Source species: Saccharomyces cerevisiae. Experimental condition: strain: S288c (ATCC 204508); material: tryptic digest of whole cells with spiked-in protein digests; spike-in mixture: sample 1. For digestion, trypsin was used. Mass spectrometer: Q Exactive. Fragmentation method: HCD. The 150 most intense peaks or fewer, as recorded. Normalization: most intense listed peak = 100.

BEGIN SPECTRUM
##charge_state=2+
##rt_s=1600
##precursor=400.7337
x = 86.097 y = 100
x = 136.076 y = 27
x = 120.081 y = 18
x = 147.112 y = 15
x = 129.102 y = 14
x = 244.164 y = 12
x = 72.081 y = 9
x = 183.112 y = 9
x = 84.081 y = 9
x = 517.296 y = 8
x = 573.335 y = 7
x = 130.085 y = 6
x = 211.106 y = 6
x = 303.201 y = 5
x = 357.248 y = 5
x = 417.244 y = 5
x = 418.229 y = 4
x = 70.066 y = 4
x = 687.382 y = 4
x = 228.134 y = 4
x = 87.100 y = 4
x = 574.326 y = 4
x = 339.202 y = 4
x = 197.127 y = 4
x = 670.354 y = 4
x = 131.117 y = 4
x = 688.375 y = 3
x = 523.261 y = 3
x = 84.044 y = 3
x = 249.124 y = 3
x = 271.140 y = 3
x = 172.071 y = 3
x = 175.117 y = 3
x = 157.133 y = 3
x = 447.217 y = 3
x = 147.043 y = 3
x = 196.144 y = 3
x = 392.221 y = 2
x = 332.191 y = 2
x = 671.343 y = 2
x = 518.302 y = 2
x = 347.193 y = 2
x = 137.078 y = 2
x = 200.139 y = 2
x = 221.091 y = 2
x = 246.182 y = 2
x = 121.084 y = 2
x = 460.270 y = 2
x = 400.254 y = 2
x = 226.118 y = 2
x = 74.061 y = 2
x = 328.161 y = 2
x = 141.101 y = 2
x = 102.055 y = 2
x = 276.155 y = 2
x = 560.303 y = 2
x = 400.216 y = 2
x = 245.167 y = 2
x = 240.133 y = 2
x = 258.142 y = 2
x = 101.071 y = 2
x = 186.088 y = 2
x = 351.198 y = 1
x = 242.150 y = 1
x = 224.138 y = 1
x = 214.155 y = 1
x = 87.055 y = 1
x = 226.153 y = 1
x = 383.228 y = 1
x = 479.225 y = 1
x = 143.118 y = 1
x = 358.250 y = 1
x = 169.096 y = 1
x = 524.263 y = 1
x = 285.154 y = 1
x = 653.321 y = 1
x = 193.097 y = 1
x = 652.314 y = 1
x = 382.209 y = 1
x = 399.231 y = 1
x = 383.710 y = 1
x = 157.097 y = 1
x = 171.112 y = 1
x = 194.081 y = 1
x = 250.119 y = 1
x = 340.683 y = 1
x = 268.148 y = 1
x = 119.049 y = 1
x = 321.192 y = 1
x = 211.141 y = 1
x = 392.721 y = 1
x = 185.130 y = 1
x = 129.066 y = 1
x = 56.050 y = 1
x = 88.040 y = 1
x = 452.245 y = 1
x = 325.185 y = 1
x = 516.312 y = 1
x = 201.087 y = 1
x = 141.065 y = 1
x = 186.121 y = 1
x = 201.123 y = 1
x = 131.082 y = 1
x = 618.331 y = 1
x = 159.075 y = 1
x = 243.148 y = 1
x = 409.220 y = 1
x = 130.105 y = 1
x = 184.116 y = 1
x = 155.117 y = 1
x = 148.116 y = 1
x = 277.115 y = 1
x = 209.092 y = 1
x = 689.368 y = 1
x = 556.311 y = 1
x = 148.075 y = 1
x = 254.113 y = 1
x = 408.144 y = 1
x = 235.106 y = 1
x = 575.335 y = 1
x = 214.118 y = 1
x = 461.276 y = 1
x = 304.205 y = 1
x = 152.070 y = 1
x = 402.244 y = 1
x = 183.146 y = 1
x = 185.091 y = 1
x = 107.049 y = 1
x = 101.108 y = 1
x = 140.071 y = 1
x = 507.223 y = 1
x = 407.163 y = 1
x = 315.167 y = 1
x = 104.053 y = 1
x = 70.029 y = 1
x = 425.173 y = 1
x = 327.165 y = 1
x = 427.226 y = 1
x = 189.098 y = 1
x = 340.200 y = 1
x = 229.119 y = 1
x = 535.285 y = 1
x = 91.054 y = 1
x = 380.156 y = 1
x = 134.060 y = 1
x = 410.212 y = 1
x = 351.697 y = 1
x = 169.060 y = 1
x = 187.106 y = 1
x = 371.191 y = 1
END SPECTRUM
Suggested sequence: LNGVNGVK, 99%
Formula: C34H61N11O11; Calculated mass: 799.4552 Da; Error: -2.9 ppm; Share of listed intensity explained: 48%; Bond coverage: 7 of 7; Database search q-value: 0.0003; Protein match: Phosphoribosylaminoimidazole-succinocarboxamide synthase (ADE1, P27616); Organism: Saccharomyces cerevisiae; Observed mass: 799.453 Da; Order not shown by the fragments: none
Assigned peaks:
m/z 147.112: y1
m/z 246.182: y2
m/z 303.201: y3
m/z 417.244: y4
m/z 516.312: y5
m/z 573.335: y6
m/z 687.382: y7
m/z 228.134: b2
m/z 285.154: b3
m/z 129.102: y1-18
m/z 130.085: y1-17
m/z 556.311: y6-17
m/z 670.354: y7-17
m/z 211.106: b2-17
m/z 200.139: a2
m/z 392.221: precursor-17^2
m/z 157.097: int GV
m/z 172.071: int NG
m/z 214.118: int VN
m/z 271.140: int NGV
m/z 328.161: int GVNG
m/z 72.081: imm. V
m/z 84.081: imm. K-17
m/z 86.097: imm. L/I
m/z 87.055: imm. N
m/z 101.108: imm. K
m/z 87.100: imm. L/I+i
m/z 130.105: y1-18+i
m/z 148.116: y1+i
m/z 304.205: y3+i
m/z 392.721: precursor-17^2+i